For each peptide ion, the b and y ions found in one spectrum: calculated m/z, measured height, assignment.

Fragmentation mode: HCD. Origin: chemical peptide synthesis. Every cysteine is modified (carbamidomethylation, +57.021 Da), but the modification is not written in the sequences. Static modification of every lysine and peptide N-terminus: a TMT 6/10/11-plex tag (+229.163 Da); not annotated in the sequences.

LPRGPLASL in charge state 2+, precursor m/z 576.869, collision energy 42
132.102 ... 33% = y1
219.134 ... 56% = y2
290.171 ... 3% = y3
327.218 ... 13% = b4²⁺
343.254 ... 100% = b1
375.745 ... 9% = b5²⁺
432.287 ... 23% = b6²⁺
467.805 ... 26% = b7²⁺
500.308 ... 7% = y5
511.321 ... 21% = b8²⁺
557.329 ... 7% = y6
596.408 ... 7% = b3
653.430 ... 1% = b4
713.430 ... 1% = y7
750.482 ... 4% = b5
810.483 ... 59% = y8
863.566 ... 6% = b6
934.604 ... 3% = b7

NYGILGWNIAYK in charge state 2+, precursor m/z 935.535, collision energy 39
344.213 ... 98% = b1
376.276 ... 92% = y1
507.276 ... 41% = b2
539.339 ... 65% = y2
564.298 ... 100% = b3
610.376 ... 68% = y3
677.382 ... 75% = b4
723.460 ... 18% = y4
790.466 ... 35% = b5
837.503 ... 20% = y5
847.488 ... 31% = b6
1023.582 ... 6% = y6
1033.567 ... 10% = b7
1080.604 ... 20% = y7
1147.610 ... 20% = b8
1193.688 ... 12% = y8
1260.694 ... 6% = b9
1306.772 ... 2% = y9
1331.731 ... 5% = b10
1363.794 ... 3% = y10
1526.857 ... 1% = y11

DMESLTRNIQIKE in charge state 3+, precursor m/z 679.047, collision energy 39
148.060 ... 10% = y1
345.197 ... 100% = b1
476.238 ... 24% = b2
505.318 ... 86% = y2
531.776 ... 29% = b7²⁺
565.348 ... 5% = y7²⁺
588.798 ... 24% = b8²⁺
605.280 ... 57% = b3
615.872 ... 5% = y8²⁺
618.402 ... 57% = y3
645.340 ... 5% = b9²⁺
672.414 ... 10% = y9²⁺
692.312 ... 67% = b4
709.369 ... 33% = b10²⁺
715.930 ... 33% = y10²⁺
746.461 ... 43% = y4
765.911 ... 10% = b11²⁺
780.451 ... 10% = y11²⁺
805.396 ... 38% = b5
845.972 ... 43% = y12²⁺
859.545 ... 19% = y5
906.444 ... 19% = b6
973.588 ... 14% = y6

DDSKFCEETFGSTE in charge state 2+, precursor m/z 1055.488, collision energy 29
148.060 ... 5% = y1
249.108 ... 12% = y2
336.140 ... 2% = y3
345.197 ... 36% = b1
460.224 ... 59% = b2
540.230 ... 6% = y5
547.256 ... 4% = b3
641.278 ... 3% = y6
670.831 ... 39% = b7²⁺
735.353 ... 93% = b8²⁺
785.877 ... 97% = b9²⁺
859.411 ... 79% = b10²⁺
887.922 ... 100% = b11²⁺
904.514 ... 9% = b4
931.438 ... 71% = b12²⁺
981.961 ... 27% = b13²⁺
1051.582 ... 10% = b5
1211.613 ... 2% = b6
1340.656 ... 6% = b7
1469.698 ... 11% = b8
1563.720 ... 2% = y11
1570.746 ... 6% = b9
1650.752 ... 9% = y12
1765.779 ... 3% = y13
1774.836 ... 2% = b11

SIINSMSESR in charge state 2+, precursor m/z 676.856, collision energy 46
175.119 ... 63% = y1
262.151 ... 74% = y2
317.202 ... 100% = b1
391.194 ... 4% = y3
430.286 ... 77% = b2
478.226 ... 8% = y4
543.370 ... 43% = b3
609.266 ... 6% = y5
657.413 ... 49% = b4
696.298 ... 8% = y6
744.445 ... 26% = b5
810.341 ... 7% = y7
875.486 ... 3% = b6
923.425 ... 5% = y8
962.518 ... 2% = b7
1036.509 ... 2% = y9

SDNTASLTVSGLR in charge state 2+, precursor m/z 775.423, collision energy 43
175.119 ... 100% = y1
288.203 ... 6% = y2
317.202 ... 22% = b1
345.224 ... 14% = y3
432.229 ... 64% = b2
531.325 ... 10% = y5
546.272 ... 27% = b3
632.373 ... 10% = y6
647.320 ... 34% = b4
718.357 ... 40% = b5
745.457 ... 4% = y7
805.389 ... 62% = b6
832.489 ... 15% = y8
903.526 ... 18% = y9
918.473 ... 22% = b7
1004.573 ... 12% = y10
1019.521 ... 14% = b8
1118.616 ... 43% = y11
1233.643 ... 6% = y12
1375.727 ... 11% = b12

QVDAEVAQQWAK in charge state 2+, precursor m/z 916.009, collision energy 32
358.229 ... 74% = b1
376.276 ... 77% = y1
447.313 ... 53% = y2
457.297 ... 39% = b2
572.324 ... 100% = b3
633.392 ... 46% = y3
643.361 ... 20% = b4
761.451 ... 26% = y4
772.404 ... 59% = b5
871.472 ... 44% = b6
889.509 ... 21% = y5
942.509 ... 29% = b7
960.546 ... 37% = y6
1059.615 ... 17% = y7
1070.568 ... 21% = b8
1188.657 ... 10% = y8
1198.627 ... 20% = b9
1259.695 ... 30% = y9
1374.721 ... 15% = y10
1384.706 ... 9% = b10
1455.743 ... 10% = b11
1473.790 ... 16% = y11

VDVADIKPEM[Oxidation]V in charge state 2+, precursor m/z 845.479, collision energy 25
265.122 ... 4% = y2
329.239 ... 31% = b1
444.266 ... 66% = b2
491.217 ... 31% = y4
543.334 ... 19% = b3
600.374 ... 100% = b7²⁺
614.371 ... 14% = b4
648.900 ... 4% = b8²⁺
713.421 ... 53% = b9²⁺
729.398 ... 78% = b5
786.939 ... 27% = b10²⁺
842.482 ... 15% = b6
848.475 ... 15% = y5
961.559 ... 32% = y6
1076.586 ... 7% = y7
1147.623 ... 8% = y8
1199.740 ... 17% = b7
1246.691 ... 13% = y9
1361.718 ... 6% = y10

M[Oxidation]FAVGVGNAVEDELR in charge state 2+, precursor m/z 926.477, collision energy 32
175.119 ... 52% = y1
288.203 ... 80% = y2
377.206 ... 42% = b1
417.246 ... 100% = y3
524.274 ... 18% = b2
595.311 ... 40% = b3
661.315 ... 11% = y5
694.380 ... 44% = b4
751.401 ... 16% = b5
831.421 ... 10% = y7
850.469 ... 25% = b6
907.491 ... 6% = b7
945.464 ... 9% = y8
1002.485 ... 57% = y9
1021.534 ... 5% = b8
1092.571 ... 8% = b9
1101.553 ... 17% = y10
1158.575 ... 98% = y11
1191.639 ... 8% = b10
1257.643 ... 49% = y12
1320.682 ... 7% = b11
1328.680 ... 41% = y13
1435.709 ... 9% = b12
1475.749 ... 42% = y14
1564.751 ... 8% = b13
1677.836 ... 5% = b14

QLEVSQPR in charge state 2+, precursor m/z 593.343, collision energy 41
175.119 ... 21% = y1
272.172 ... 36% = y2
358.229 ... 64% = b1
400.230 ... 7% = y3
471.313 ... 34% = b2
487.262 ... 12% = y4
586.331 ... 35% = y5
600.355 ... 100% = b3
699.424 ... 43% = b4
715.373 ... 20% = y6
786.456 ... 31% = b5
828.457 ... 36% = y7
914.514 ... 14% = b6

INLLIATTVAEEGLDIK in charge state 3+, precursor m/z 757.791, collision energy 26
343.254 ... 9% = b1
376.276 ... 100% = y1
489.360 ... 67% = y2
570.381 ... 9% = b3
604.387 ... 76% = y3
683.465 ... 31% = b4
717.471 ... 29% = y4
774.492 ... 76% = y5
796.549 ... 42% = b5
867.586 ... 30% = b6
903.535 ... 31% = y6
968.634 ... 14% = b7
1032.578 ... 32% = y7
1069.682 ... 10% = b8
1103.615 ... 40% = y8
1168.750 ... 9% = b9
1202.683 ... 7% = y9
1239.787 ... 14% = b10
1368.830 ... 6% = b11